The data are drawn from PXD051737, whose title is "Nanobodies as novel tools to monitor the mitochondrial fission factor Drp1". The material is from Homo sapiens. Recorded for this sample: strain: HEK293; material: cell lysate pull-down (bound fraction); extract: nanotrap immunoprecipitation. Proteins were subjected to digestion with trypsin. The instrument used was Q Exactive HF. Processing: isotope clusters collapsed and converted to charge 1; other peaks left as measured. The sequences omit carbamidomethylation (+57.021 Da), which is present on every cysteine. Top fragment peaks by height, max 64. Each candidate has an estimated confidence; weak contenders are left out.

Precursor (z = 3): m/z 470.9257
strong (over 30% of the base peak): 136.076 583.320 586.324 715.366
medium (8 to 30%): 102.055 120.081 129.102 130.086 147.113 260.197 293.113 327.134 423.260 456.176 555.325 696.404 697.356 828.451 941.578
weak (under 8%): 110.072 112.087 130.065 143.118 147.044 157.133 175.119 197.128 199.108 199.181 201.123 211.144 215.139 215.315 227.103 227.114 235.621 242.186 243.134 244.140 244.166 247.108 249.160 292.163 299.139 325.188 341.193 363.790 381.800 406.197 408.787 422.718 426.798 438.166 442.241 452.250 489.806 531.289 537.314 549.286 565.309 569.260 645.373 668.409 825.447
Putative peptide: SRPELLEYYIK
Estimated confidence: 99%
Mods: none
Formula: C66H103N15O19
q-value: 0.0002
Neutral mass: 1409.755 Da
Assignments: 147.113: y1 +K, 260.197: y2 +I, 423.260: y3 +Y, 586.324: y4 +Y, 715.366: y5 +E, 828.451: y6 +L, 244.140: b2 +SR, 341.193: b3 +P, 235.621: b4^2 +E, 583.320: b5 +L, 292.163: b5^2, 696.404: b6 +L, 825.447: b7 +E, 129.102: y1-18, 130.086: y1-17, 242.186: y2-18, 697.356: y5-18, 227.114: b2-17, 565.309: b5-18, 555.325: a5, 668.409: a6, 199.108: PE-28 internal, 215.139: EL-28 internal, 227.103: PE internal, 243.134: EL internal, 293.113: EY internal, 299.139: YY-28 internal, 327.134: YY internal, 406.197: LEY internal, 438.166: EYY-18 internal, 456.176: EYY internal, 569.260: LEYY internal, 102.055: Imm-E, 112.087: Imm-R-17, 136.076: Imm-Y